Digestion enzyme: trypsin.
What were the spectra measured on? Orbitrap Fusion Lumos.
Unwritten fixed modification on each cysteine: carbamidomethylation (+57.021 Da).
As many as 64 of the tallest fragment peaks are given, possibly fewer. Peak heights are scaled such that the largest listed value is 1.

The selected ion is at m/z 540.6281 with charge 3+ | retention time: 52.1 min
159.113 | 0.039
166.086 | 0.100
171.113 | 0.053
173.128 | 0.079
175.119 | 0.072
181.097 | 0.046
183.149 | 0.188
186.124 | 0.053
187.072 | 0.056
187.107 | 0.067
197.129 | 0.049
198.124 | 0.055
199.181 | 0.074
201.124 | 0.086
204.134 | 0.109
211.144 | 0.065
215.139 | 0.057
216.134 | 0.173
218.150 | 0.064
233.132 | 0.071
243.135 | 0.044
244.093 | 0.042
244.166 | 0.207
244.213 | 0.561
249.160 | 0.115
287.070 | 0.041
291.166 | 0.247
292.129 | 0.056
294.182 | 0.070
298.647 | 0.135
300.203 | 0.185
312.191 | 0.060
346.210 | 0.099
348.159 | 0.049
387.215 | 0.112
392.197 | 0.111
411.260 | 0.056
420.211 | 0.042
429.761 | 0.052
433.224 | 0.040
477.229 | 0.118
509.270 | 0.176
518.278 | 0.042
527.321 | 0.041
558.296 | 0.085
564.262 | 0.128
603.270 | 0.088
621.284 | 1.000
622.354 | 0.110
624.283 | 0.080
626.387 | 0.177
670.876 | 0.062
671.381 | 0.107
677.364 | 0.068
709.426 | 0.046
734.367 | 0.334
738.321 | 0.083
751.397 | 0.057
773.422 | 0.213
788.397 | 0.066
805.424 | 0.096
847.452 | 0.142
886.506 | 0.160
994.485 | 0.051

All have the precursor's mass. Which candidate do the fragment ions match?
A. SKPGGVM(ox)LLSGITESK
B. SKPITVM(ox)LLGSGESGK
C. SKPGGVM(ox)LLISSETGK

Final answer: B, SKPITVM(ox)LLGSGESGK. How many b and y ions match? 1 for A, 15 for B and 2 for C.

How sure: very strong, 99%
Explained peaks: 204.134 -> y2, 291.166 -> y3, 420.211 -> y4, 477.229 -> y5, 564.262 -> y6, 621.284 -> y7, 734.367 -> y8, 847.452 -> y9, 994.485 -> y10, 216.134 -> b2, 527.321 -> b5, 626.387 -> b6, 773.422 -> b7, 387.215 -> b7++, 886.506 -> b8, 186.124 -> y2-H2O, 187.107 -> y2-NH3, 603.270 -> y7-H2O, 198.124 -> b2-H2O, 709.426 -> b7-CH4SO, 171.113 -> int LG, 173.128 -> int TV-CO, 183.149 -> int PI-CO, 187.072 -> int GE, 197.129 -> int IT-H2O, 201.124 -> int TV, 211.144 -> int PI, 215.139 -> int IT, 294.182 -> int PIT-H2O, 312.191 -> int PIT, 348.159 -> int TVM(ox), 411.260 -> int PITV, 558.296 -> int PITVM(ox), 671.381 -> int PITVM(ox)L